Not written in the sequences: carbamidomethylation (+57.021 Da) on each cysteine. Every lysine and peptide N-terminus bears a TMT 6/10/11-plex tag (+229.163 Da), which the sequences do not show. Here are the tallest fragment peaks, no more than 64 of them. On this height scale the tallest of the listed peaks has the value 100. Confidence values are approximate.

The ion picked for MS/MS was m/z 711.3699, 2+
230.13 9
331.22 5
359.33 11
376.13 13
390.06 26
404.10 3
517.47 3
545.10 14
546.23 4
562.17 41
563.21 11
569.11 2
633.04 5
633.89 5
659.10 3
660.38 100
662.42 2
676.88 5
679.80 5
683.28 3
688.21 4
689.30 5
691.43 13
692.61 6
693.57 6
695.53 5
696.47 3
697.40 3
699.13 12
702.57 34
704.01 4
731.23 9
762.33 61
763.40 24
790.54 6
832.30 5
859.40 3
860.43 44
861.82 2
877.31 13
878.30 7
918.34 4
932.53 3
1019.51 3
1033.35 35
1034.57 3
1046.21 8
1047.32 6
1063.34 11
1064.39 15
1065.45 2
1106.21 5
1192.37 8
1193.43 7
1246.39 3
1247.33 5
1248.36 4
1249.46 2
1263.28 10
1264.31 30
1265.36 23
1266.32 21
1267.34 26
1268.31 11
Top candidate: EGEDAEWK 0.99
PTMs: only the fixed ones; Chemical formula: C57[13C]8H98N12[15N]2O21; Cleavages seen: 6 of 7; Observed mass: 1420.725 Da; Order not shown by the fragments: G2-E3
Annotation:
230.13 9 ?
331.22 5 a1
359.33 11 b1 or y1-NH3
376.13 13 y1
390.06 26 ?
404.10 3 ?
517.47 3 ?
545.10 14 b3
546.23 4 b3 13C
562.17 41 y2
563.21 11 y2 13C
569.11 2 ?
633.04 5 ?
633.89 5 ?
659.10 3 ?
660.38 100 b4
662.42 2 ?
676.88 5 ?
679.80 5 ?
683.28 3 ?
688.21 4 ?
689.30 5 ?
691.43 13 y3
692.61 6 y3 13C
693.57 6 ?
695.53 5 ?
696.47 3 ?
697.40 3 ?
699.13 12 ?
702.57 34 precursor-H2O^2+
704.01 4 ?
731.23 9 b5
762.33 61 y4
763.40 24 y4 13C
790.54 6 ?
832.30 5 a6
859.40 3 y5-H2O
860.43 44 b6
861.82 2 ?
877.31 13 y5
878.30 7 y5 13C
918.34 4 ?
932.53 3 ?
1019.51 3 ?
1033.35 35 ?
1034.57 3 ?
1046.21 8 b7
1047.32 6 b7 13C
1063.34 11 y7
1064.39 15 ?
1065.45 2 ?
1106.21 5 ?
1192.37 8 ?
1193.43 7 ?
1246.39 3 ?
1247.33 5 ?
1248.36 4 ?
1249.46 2 ?
1263.28 10 ?
1264.31 30 ?
1265.36 23 ?
1266.32 21 ?
1267.34 26 ?
1268.31 11 ?

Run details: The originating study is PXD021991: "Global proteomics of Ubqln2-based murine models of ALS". Species in the dataset: Homo sapiens and Mus musculus. Sample details: material: hippocampus; tmt channels: Ubqln2 knockout and wild type littermates mixed; method: TMT10-plex SPS-MS3, Orbitrap Fusion; fraction: 5. Proteins were cut into peptides with trypsin. Fragmentation | CID. Expect fragment mass errors of up to 0.5 m/z.